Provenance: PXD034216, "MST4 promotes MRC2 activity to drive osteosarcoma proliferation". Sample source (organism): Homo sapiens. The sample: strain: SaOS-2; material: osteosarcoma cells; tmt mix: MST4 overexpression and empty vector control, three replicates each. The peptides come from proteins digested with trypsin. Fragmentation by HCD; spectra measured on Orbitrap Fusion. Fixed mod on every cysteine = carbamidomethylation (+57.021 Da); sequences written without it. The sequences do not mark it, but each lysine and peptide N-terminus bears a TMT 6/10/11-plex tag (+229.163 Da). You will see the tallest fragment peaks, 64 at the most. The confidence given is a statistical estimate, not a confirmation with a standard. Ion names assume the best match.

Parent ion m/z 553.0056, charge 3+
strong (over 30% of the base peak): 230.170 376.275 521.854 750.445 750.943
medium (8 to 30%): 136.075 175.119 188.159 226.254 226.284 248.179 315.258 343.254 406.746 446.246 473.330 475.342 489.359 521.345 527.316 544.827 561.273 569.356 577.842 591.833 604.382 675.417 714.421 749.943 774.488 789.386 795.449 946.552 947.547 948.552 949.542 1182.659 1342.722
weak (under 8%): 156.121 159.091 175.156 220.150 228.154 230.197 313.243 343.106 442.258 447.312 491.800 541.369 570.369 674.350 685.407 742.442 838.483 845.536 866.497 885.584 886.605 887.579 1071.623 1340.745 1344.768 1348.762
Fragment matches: y1 +K (376.275); y2 +V (475.342); y3 +E (604.382); y4 +A (675.417); y5 +V (774.488); y6 +A (845.536); y8 +PE (1071.623); b1 +L (343.254); b5^2 (406.746); b6^2 +A (442.258); b7^2 +V (491.800); b8^2 +A (527.316); b9 +E (1182.659); b9^2 (591.833); b3-17 (569.356); b5-17 (795.449); b6-17 (866.497); a1 (315.258); intact tag (230.170)
Interpretation: LSRPEAVAEVK
Certainty: 99%
Runners-up: n/a
Modified residues: only the fixed ones; Molecular formula: C68[13C]8H131N17[15N]2O21; From protein: Protrudin (ZFYVE27, Q5T4F4); Precursor neutral mass: 1655.995 Da; Order not shown by the fragments: S2-R3, P4-E5